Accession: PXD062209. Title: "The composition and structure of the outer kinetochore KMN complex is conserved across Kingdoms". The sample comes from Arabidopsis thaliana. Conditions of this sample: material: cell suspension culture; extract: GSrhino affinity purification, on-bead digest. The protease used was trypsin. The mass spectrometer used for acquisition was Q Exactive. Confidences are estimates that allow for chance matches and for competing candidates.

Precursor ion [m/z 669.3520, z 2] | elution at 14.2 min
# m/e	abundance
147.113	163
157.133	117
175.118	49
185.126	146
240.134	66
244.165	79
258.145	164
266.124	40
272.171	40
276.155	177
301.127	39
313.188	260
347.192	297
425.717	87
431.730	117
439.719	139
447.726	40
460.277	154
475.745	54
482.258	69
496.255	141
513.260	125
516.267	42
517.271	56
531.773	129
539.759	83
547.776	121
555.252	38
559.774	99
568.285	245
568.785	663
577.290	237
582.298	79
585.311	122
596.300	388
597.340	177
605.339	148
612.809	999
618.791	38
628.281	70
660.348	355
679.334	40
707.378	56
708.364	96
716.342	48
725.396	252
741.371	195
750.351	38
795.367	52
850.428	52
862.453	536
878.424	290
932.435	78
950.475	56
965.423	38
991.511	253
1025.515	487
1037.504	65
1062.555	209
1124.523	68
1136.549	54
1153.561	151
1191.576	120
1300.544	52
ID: IAQYHQHLAEK
Reliability: very high
Lower-ranked matches: none in contention
Mods: none | Formula: C60H92N18O17 | Bond coverage: 10 of 10 | Stretches of unproven order: none
Labelled peaks: 147.113 = y1, 157.133 = a2, 185.126 = b2, 258.145 = y2-H2O, 266.124 = HQ internal, 276.155 = y2, 301.127 = YH internal, 313.188 = b3, 347.192 = y3, 431.730 = y7 2+, 439.719 = b7 2+, 460.277 = y4, 496.255 = b8 2+, 513.260 = y8 2+, 516.267 = HQHL internal, 531.773 = b9 2+, 568.285 = y9-H2O 2+, 568.785 = y9-NH3 2+, 577.290 = y9 2+, 596.300 = b10 2+, 597.340 = y5, 612.809 = y10 2+, 660.348 = prec-H2O 2+, 707.378 = y6-H2O, 708.364 = y6-NH3, 725.396 = y6, 741.371 = b6, 850.428 = a7, 862.453 = y7, 878.424 = b7, 991.511 = b8, 1025.515 = y8, 1062.555 = b9, 1136.549 = y9-NH3, 1153.561 = y9, 1191.576 = b10